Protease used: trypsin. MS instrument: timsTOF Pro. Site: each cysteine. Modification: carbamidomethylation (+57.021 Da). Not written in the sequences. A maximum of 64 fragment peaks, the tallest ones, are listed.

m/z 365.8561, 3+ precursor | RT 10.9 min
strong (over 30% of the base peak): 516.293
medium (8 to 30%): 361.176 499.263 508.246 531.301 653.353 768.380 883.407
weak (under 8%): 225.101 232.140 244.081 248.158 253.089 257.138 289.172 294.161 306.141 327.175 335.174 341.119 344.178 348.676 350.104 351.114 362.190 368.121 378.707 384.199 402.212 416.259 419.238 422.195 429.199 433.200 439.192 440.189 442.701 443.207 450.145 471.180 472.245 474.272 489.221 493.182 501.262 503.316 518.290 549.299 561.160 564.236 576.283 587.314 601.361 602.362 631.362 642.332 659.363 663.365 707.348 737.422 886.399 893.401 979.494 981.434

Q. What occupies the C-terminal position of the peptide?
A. The residue is arginine (R).

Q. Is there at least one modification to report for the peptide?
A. No, none.

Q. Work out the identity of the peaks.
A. 419.238 y3, 516.293 y4, 653.353 y5, 327.175 y5 2+, 768.380 y6, 883.407 y7, 443.207 b4, 402.212 y3-NH3, 499.263 y4-NH3, 433.200 y7-H2O 2+

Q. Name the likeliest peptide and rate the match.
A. IVDDHPLMR - 0.99

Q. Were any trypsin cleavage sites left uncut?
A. There are none.